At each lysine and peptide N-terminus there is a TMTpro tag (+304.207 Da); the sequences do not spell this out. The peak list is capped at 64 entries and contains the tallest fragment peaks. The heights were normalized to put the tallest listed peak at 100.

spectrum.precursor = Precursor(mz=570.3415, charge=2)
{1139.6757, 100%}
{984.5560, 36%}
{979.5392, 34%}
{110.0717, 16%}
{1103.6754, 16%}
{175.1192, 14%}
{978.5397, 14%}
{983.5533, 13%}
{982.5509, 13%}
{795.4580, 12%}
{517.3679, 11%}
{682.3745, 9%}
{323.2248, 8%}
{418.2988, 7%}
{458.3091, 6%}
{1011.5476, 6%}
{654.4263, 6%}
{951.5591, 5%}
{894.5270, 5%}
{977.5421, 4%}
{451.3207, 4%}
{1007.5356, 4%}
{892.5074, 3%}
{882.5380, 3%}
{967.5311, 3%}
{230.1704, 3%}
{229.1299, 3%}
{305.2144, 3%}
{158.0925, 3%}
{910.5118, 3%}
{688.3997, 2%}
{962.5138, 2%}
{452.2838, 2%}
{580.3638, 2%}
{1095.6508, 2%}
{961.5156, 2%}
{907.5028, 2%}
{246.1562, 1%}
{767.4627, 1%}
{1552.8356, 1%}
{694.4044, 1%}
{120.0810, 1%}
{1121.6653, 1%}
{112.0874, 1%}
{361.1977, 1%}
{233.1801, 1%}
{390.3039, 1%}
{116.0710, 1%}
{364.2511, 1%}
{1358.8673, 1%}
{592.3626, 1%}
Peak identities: 175.1192 -> y1; 246.1562 -> y2; 458.3091 -> y4; 688.3997 -> y6; 452.2838 -> b1; 682.3745 -> b3; 795.4580 -> b4; 894.5270 -> b5; 158.0925 -> y1-NH3; 229.1299 -> y2-NH3; 767.4627 -> a4; 1139.6757 -> parent; 112.0874 -> imm R-NH3; 120.0810 -> imm F; 305.2144 -> tag ion
Best match: FTELVAR (probable)
Monoisotopic mass: 1138.6671 Da; Cleavages seen: 5 of 6; Source protein: Protein-cysteine N-palmitoyltransferase HHAT-like protein (HHATL, Q9HCP6); Location: 452-458; Observed mass: 1138.668 Da

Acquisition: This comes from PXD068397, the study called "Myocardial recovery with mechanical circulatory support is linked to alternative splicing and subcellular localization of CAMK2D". Organism: Homo sapiens. Enzymatic digestion was performed using trypsin. What were the spectra measured on? Q Exactive HF-X. Where isotope peaks gave a fragment's charge, it was converted to its singly charged m/z.